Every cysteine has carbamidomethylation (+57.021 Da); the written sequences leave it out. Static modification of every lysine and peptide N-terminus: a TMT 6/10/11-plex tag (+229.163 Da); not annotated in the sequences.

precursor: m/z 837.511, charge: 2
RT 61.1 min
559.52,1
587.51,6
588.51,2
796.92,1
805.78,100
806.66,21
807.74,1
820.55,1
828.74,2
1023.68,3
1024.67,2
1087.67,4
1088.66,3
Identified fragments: 587.51 is b1, 1087.67 is y11, 1088.66 is y11 isotope, 828.74 is parent-H2O++, 588.51 is b1 isotope, 559.52 is a1
Candidate peptides:
1) KPVSGAAM(ox)GLIR (0.60)
Measured neutral mass: 1673.007 Da

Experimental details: The sample under study is from Synechococcus elongatus PCC 7942 = FACHB-805. Conditions of this sample: strain: PCC 7942; time: dusk; extract: insoluble pellet fraction. Proteolysis was carried out with trypsin. Spectra were recorded on Orbitrap Fusion Lumos using CID fragmentation. MS2 resolution: low (0.5 m/z tolerance).